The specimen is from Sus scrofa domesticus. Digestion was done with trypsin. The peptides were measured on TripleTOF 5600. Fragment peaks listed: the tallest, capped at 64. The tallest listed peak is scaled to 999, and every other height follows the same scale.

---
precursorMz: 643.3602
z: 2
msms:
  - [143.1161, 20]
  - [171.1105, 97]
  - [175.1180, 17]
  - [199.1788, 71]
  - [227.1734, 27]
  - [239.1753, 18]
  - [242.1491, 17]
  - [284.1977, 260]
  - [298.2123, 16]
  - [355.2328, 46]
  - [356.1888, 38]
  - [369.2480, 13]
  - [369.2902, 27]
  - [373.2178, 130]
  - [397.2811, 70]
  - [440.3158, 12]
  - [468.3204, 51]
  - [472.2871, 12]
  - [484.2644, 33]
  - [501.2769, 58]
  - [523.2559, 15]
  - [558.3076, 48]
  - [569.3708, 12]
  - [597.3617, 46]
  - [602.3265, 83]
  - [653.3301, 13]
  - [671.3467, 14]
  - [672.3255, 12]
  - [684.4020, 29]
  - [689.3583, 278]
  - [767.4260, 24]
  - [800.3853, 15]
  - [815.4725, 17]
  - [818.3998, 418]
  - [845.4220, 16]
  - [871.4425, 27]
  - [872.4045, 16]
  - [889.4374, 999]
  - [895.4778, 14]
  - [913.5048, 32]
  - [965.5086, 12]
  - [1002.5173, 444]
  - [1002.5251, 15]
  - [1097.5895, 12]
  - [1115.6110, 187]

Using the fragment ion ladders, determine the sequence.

The precursor, m/z 643.3602 with charge state 2+, has neutral mass 1284.706 Da.

y ladder (C-terminus first), start = water + proton (19.018):
y1 175.1180: +156.1002 = R
y3 373.2178: +198.0998 = a gap, perhaps P + T
y4 501.2769: +128.0591 = Q
y5 602.3265: +101.0496 = T
y6 689.3583: +87.0318 = S
y7 818.3998: +129.0415 = E
y8 889.4374: +71.0376 = A
y9 1002.5251: +113.0877 = L/I
y10 1115.6110: +113.0859 = L/I
Gap between the last y ion and the whole peptide (MH+): 170.10 = a gap, perhaps A + V, or G + L/I

b ladder (N-terminus first), start = proton (1.007):
b2 171.1105: +170.1032 = a gap, perhaps A + V, or G + L/I
b3 284.1977: +113.0872 = L/I
b4 397.2811: +113.0834 = L/I
b5 468.3204: +71.0393 = A
b6 597.3617: +129.0413 = E
b7 684.4020: +87.0403 = S
b9 913.5048: +229.1028 = a gap, perhaps Q + T
Spacing between the final b ion and MH+ minus water: 354.20 = residues left unassigned

From these steps alone: {170.1032}LLAESTQ{198.0998}R. Read L as L or I.

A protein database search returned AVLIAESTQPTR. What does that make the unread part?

AV accounts for the 170.1032 gap (calc. 170.106).
PT accounts for the 198.0998 gap (calc. 198.100).
Whole peptide: calculated 1284.704 Da, measured 1284.706.

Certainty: 99%
Assigned peaks:
889.4374 y8
818.3998 y7
689.3583 y6
284.1977 b3
1115.6110 y10
373.2178 y3
171.1105 b2
602.3265 y5
199.1788 internal LI-28
397.2811 b4
501.2769 y4
468.3204 b5
558.3076 y10^2
597.3617 b6
356.1888 y3-17
913.5048 b9
684.4020 b7
227.1734 internal LI
767.4260 b8-18
143.1161 a2
175.1180 y1
298.2123 internal LIA
872.4045 y8-17
1002.5251 y9
800.3853 y7-18
671.3467 y6-18
895.4778 b9-18
569.3708 a6
672.3255 y6-17
1097.5895 y10-18